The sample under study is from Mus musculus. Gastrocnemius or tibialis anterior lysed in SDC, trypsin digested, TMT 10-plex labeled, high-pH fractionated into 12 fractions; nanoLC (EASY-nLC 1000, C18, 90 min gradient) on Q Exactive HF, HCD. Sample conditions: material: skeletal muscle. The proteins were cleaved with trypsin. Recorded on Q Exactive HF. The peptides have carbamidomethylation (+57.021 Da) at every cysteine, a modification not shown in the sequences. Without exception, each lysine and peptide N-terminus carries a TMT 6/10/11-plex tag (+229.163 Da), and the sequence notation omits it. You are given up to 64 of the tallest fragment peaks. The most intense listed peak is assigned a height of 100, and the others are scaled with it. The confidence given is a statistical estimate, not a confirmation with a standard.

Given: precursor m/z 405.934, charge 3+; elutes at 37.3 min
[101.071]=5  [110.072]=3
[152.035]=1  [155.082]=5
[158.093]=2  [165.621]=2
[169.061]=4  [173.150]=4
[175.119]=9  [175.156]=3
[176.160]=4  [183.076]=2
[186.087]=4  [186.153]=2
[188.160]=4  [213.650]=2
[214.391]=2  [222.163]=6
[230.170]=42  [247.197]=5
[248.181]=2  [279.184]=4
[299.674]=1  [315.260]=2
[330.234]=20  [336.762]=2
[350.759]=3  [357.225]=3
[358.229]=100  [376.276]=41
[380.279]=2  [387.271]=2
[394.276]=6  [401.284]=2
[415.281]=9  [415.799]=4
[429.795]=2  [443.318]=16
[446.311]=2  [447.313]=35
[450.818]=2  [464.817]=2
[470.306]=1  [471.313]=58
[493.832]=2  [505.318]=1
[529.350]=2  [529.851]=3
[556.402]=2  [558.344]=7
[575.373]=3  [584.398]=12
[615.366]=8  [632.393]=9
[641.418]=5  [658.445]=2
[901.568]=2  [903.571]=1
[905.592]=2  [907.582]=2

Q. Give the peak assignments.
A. imm Q = 101.071 | int GQ-CO = 158.093 | int GQ = 186.087 | cleaved tag = 230.170 | a1 = 330.234 | b1 = 358.229 | y1 = 376.276 | a2 = 443.318 | y2 = 447.313 | b2 = 471.313 | a3 = 556.402 | y3-NH3 = 558.344 | y3 = 575.373 | b3 = 584.398 | y4-NH3 = 615.366 | y4 = 632.393 | b4 = 641.418

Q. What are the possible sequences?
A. QILGQAK [confident]

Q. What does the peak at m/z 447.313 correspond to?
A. m/z 447.313 is identified as y2, representing the last 2 residues (AK), charge 1+.

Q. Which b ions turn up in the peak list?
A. b1, b2, b3 and b4.

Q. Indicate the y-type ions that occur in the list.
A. y1, y2, y3 and y4.

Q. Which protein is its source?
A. Cytochrome c oxidase subunit NDUFA4 (Ndufa4, Q62425), residues 4 to 10.